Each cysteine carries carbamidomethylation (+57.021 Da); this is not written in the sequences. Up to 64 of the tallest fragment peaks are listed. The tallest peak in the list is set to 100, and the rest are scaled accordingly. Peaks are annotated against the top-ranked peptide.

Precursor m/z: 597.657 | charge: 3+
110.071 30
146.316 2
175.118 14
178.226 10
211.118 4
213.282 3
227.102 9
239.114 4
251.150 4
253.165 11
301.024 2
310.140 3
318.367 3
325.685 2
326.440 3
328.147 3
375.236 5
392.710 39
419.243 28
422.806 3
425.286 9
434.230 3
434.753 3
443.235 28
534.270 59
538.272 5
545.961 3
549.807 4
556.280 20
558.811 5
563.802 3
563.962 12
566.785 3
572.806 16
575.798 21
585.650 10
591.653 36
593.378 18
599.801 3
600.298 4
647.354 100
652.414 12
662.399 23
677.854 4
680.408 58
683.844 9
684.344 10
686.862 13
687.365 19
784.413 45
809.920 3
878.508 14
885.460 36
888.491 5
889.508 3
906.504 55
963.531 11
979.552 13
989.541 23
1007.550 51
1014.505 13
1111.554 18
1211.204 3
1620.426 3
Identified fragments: 110.07 Imm-H | 175.12 y1 | 211.12 internal TH-CO | 227.10 internal PE | 239.11 internal TH | 251.15 internal HL | 310.14 internal PET-H2O | 328.15 internal PET | 392.71 y6++ | 419.24 y3 | 425.29 b3 | 434.23 y7-H2O++ | 443.24 y7++ | 534.27 y4 | 545.96 y14+++ | 556.28 y9++ | 563.80 b10-H2O++ | 572.81 b10++ | 591.65 prec-H2O+++ | 593.38 b5 | 599.80 y10++ | 600.30 y10++ isotope | 647.35 y5 | 652.41 a6 | 662.40 b6-H2O | 677.85 b12-H2O++ | 680.41 b6 | 683.84 y12++ | 684.34 y12++ isotope | 686.86 b12++ | 687.37 b12++ isotope | 784.41 y6 | 809.92 y14-NH3++ | 878.51 a8 | 885.46 y7 | 888.49 b8-H2O | 906.50 b8 | 979.55 a9 | 989.54 b9-H2O | 1007.55 b9 | 1014.51 y8 | 1111.55 y9
Sequence: (+42.01)-LRLPASPETHLDMLR (very weak)
Measured neutral mass: 1789.949 Da

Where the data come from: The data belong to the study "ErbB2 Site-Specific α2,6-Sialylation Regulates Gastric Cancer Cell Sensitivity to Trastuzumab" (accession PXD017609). Sample source (organism): Homo sapiens. Proteins were proteolysed with trypsin. Note that the data were acquired on Orbitrap Fusion with HCD fragmentation.